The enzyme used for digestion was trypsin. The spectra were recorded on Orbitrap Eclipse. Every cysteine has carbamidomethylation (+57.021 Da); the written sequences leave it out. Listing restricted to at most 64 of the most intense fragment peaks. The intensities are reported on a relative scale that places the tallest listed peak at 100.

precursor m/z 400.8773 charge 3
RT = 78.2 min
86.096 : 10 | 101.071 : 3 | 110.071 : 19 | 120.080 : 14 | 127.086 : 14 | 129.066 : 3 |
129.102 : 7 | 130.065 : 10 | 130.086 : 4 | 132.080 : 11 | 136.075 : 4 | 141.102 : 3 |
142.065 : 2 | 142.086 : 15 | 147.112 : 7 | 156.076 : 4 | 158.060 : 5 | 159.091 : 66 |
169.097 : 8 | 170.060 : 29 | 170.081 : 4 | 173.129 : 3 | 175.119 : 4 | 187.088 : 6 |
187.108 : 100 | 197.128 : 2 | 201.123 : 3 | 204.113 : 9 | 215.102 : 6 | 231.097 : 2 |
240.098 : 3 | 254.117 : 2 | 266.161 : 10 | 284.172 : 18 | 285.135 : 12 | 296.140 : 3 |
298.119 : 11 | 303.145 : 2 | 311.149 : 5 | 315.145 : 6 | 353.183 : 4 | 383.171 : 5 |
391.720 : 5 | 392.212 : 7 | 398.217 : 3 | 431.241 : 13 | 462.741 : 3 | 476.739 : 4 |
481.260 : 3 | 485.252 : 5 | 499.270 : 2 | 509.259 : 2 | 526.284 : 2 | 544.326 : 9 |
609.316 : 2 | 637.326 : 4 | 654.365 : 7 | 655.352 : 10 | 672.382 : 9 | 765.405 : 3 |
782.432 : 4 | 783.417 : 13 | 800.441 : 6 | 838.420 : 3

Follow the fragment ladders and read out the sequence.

The precursor is at m/z 400.8773, its charge is 3+, and its neutral mass is 1199.610 Da.

y ladder, read from the C-terminal end, beginning with water plus a proton (19.018):
y1 147.112: +128.094 = K
y2 284.172: +137.060 = H
y3 431.241: +147.069 = F
y4 544.326: +113.085 = L/I
y5 672.382: +128.056 = Q
y6 800.441: +128.059 = Q
What is left from the last y ion to MH+: 400.18 = residues left unassigned

These steps get as far as (400.18 Da)QQLFHK, leaving the gaps open. L = Leu or Ile.

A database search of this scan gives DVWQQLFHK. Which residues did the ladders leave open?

The gap of 400.18 is DVW, calculated 400.175.
Its calculated mass is 1199.609 Da, and the precursor gives 1199.610.

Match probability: 0.99
Assigned peaks:
| m/z | ion |
|---|---|
| 147.112 | y1+ +K |
| 284.172 | y2+ +H |
| 431.241 | y3+ +F |
| 544.326 | y4+ +L |
| 672.382 | y5+ +Q |
| 800.441 | y6+ +Q |
| 215.102 | b2+ +DV |
| 129.102 | y1-H2O+ |
| 130.086 | y1-NH3+ |
| 266.161 | y2-H2O+ |
| 655.352 | y5-NH3+ |
| 783.417 | y6-NH3+ |
| 392.212 | y6-NH3++ |
| 485.252 | y7-NH3++ |
| 383.171 | b3-H2O+ |
| 187.108 | a2+ |
| 285.135 | FH internal |
| 315.145 | WQ internal |
| 398.217 | LFH internal |
| 86.096 | immonium L/I |
| 101.071 | immonium Q |
| 110.071 | immonium H |
| 120.080 | immonium F |
| 159.091 | immonium W |